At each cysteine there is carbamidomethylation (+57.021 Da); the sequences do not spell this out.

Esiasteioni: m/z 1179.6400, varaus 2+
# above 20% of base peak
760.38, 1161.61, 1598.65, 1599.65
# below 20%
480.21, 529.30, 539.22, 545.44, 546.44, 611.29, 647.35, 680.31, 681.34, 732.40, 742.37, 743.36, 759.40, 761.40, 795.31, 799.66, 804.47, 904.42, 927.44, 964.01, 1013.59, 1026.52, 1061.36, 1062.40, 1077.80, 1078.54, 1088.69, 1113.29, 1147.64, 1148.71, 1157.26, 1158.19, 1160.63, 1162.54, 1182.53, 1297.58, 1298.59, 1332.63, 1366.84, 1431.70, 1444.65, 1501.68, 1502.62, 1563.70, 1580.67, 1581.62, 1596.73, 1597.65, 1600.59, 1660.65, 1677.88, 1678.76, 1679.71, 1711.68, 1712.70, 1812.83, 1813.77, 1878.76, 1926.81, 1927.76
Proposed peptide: K[Label:2H(4)]AEVNTIPGFDGVVK[Label:2H(4)]DAEEAVR[Label:13C(6)] (90%)
Modified residues: a SILAC label on K1, a SILAC label on K15 and a heavy SILAC label on R22
Molecular formula: C96[13C]6H158[2H]8N28O35
Monoisotopic mass: 2357.2774 Da
Share of listed intensity explained: 68%
Source protein: Propionyl-CoA carboxylase alpha chain, mitochondrial (PCCA, P05165)
Measured neutral mass: 2357.265 Da
What each peak is:
480.21	y4
680.31	y6
795.31	y7
927.44	y8
1026.52	y9
1182.53	y11
1297.58	y12
1444.65	y13
1501.68	y14
1598.65	y15
1812.83	y17
1926.81	y18
964.01	y18++
1013.59	y19++
760.38	b7
1332.63	b13
1431.70	b14
1563.70	b15
1678.76	b16
1580.67	y15-H2O
529.30	b5-NH3
742.37	b7-H2O
732.40	a7
681.34	y6 13C
761.40	b7 13C
1298.59	y12 13C
1502.62	y14 13C
1581.62	y15-H2O 13C
1599.65	y15 13C
1679.71	b16 13C
1813.77	y17 13C
1927.76	y18 13C

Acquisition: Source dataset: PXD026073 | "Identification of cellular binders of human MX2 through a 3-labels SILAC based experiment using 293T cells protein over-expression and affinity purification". Species sampled: Homo sapiens. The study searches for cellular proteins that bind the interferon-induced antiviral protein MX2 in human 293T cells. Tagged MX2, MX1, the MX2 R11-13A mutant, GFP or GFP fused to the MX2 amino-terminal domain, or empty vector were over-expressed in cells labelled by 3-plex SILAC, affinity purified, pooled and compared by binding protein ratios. Conditions of this sample: strain: 293T; material: cell lysate; extract: streptavidin affinity purification. The protease used was trypsin. The mass spectrometer used for acquisition was LTQ Orbitrap Velos. Fragment tolerance: 0.5 m/z.